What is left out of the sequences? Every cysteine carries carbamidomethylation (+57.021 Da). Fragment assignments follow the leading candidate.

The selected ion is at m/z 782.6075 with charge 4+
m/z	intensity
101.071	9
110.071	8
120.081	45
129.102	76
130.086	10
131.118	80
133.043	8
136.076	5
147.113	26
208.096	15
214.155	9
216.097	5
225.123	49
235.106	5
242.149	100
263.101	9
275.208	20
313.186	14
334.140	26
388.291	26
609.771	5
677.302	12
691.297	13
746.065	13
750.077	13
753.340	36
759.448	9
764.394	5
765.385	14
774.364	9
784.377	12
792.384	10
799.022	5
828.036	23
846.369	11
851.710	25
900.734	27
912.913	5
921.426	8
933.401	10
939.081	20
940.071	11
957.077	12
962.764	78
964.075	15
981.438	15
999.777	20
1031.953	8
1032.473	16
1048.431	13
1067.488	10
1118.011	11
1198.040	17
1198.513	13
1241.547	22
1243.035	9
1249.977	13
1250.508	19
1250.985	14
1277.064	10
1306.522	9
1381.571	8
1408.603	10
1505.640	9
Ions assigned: y1 +K at 147.113 | y2 +K at 275.208 | y3 +I at 388.291 | y6 +CED at 792.384 | y7 +E at 921.426 | y12 at 1408.603 | y13++ +P at 753.340 | y15++ +RY at 912.913 | y16++ +H at 981.438 | y18++ +AT at 1067.488 | y19++ +T at 1118.011 | y20++ +C at 1198.040 | y20+++ at 799.022 | y21++ +S at 1241.547 | y21+++ at 828.036 | y22++ +A at 1277.064 | y22+++ at 851.710 | y23+++ +F at 900.734 | y24+++ +D at 939.081 | y25+++ +A at 962.764 | b2 +LQ at 242.149 | b3 +A at 313.186 | y1-H2O at 129.102 | y1-NH3 at 130.086 | y8-H2O at 1032.473 | b2-NH3 at 225.123 | b10-NH3 at 1048.431 | a2 at 214.155 | DF-CO internal at 235.106 | DF internal at 263.101 | ADF internal at 334.140 | imm Q at 101.071 | imm H at 110.071 | imm F at 120.081 | imm C(cam) at 133.043 | imm Y at 136.076
Candidates, best first: {"LQADFASCTATHRYPPSSSEECEDIKK": "99%"}
Source protein: Polyamine-modulated factor 1-binding protein 1 (PMFBP1, Q8TBY8) | Position in protein: 280-306

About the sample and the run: The sample is from Homo sapiens. Sample conditions: material: ejaculated spermatozoa. Proteolytic enzyme: trypsin. Fragment ions were generated by HCD.